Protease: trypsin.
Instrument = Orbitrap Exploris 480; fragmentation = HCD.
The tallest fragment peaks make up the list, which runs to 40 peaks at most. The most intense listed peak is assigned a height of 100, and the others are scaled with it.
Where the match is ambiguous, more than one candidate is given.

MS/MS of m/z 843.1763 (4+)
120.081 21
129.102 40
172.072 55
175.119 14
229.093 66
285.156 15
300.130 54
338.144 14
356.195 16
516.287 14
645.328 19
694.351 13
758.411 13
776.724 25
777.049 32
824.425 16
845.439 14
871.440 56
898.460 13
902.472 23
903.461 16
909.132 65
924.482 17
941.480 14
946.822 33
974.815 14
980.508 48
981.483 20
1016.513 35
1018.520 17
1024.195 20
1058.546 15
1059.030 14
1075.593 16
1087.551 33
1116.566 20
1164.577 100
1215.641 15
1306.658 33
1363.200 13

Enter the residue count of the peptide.
The peptide has 33 residues.

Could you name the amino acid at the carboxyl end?
It is arginine (R).

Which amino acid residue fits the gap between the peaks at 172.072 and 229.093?
Delta = 57.021; match: glycine (G) (residue mass 57.021).

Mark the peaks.
120.081 = imm F, 172.072 = b2+, 175.119 = y1+, 229.093 = b3+, 285.156 = LGN internal, 300.130 = b4+, 516.287 = y5+, 645.328 = y6+, 694.351 = y14++, 758.411 = y7+, 776.724 = y22+++, 824.425 = y16++, 845.439 = y8+, 871.440 = b26+++, 902.472 = y9+, 909.132 = b27+++, 924.482 = y18++, 946.822 = y27+++, 980.508 = y28+++, 981.483 = y19-NH3++, 1016.513 = y10+, 1024.195 = y29+++, 1058.546 = y20++, 1087.551 = y11+, 1164.577 = y22++, 1215.641 = y12+, 1306.658 = b26++, 1363.200 = b27++

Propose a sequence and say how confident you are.
1. NGGAMTLLGNLPDHMTVFLGDKANGSLEINGGR - 99%

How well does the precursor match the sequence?
With a calculated m/z of 843.1724, the error comes to +4.6 ppm.

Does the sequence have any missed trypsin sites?
1 left uncut: after K22.

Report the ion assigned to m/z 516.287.
m/z: 516.287 | Ion: y5+ | Description: the last 5 residues (INGGR), charge 1+